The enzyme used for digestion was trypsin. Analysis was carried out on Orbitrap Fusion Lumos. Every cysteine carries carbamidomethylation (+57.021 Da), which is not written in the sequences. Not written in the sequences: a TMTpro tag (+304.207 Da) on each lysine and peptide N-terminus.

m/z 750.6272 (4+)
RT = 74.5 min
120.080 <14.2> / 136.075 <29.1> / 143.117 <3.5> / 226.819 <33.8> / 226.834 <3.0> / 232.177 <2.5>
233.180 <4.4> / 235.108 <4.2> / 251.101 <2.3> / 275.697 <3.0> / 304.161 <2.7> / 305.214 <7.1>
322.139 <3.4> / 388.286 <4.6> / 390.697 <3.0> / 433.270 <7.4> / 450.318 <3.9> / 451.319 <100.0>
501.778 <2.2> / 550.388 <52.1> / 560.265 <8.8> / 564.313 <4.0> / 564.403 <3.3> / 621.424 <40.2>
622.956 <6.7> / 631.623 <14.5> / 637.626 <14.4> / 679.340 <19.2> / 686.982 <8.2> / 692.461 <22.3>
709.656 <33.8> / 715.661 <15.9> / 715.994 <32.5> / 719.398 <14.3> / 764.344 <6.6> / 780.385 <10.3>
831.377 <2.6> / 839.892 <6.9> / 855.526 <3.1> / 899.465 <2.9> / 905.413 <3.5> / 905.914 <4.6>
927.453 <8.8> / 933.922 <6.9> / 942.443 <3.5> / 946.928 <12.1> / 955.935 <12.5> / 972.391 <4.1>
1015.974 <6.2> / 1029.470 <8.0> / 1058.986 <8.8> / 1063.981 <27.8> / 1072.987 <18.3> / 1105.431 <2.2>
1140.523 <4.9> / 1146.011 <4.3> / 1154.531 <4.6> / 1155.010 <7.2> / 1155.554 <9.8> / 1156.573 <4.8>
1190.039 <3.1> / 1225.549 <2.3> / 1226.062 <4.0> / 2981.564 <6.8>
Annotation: 451.32 [y1]; 550.39 [y2]; 275.70 [y2++]; 621.42 [y3]; 692.46 [y4]; 855.53 [y5]; 433.27 [b1]; 564.31 [b2]; 679.34 [b3]; 780.39 [b4]; 927.45 [b5]; 839.89 [b11++]; 560.27 [b11+++]; 905.41 [b12++]; 955.94 [b13++]; 637.63 [b13+++]; 1029.47 [b14++]; 1072.99 [b15++]; 715.66 [b15+++]; 1190.04 [b17++]; 1225.55 [b18++]; 831.38 [b11-NH3++]; 946.93 [b13-H2O++]; 1063.98 [b15-H2O++]; 1146.01 [b16-NH3++]; 899.47 [a5]; 235.11 [internal-FS]; 251.10 [internal-SY]; 322.14 [internal-SYA]; 120.08 [immonium F]; 136.08 [immonium Y]; 305.21 [cleaved tag]; 715.99 [b15+++ 13C]; 905.91 [b12++ 13C]; 1226.06 [b18++ 13C]
Putative IDs:
* QMDTFIDHDRDMTFSYAAVK (confidence 0.99)
Modified residues: only the fixed ones
Theoretical neutral mass: 2998.4814 Da
Precursor mass error: -0.6 ppm
Intensity explained: 70%
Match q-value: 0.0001
Measured neutral mass: 2998.480 Da
Stretches of unproven order: I6-D11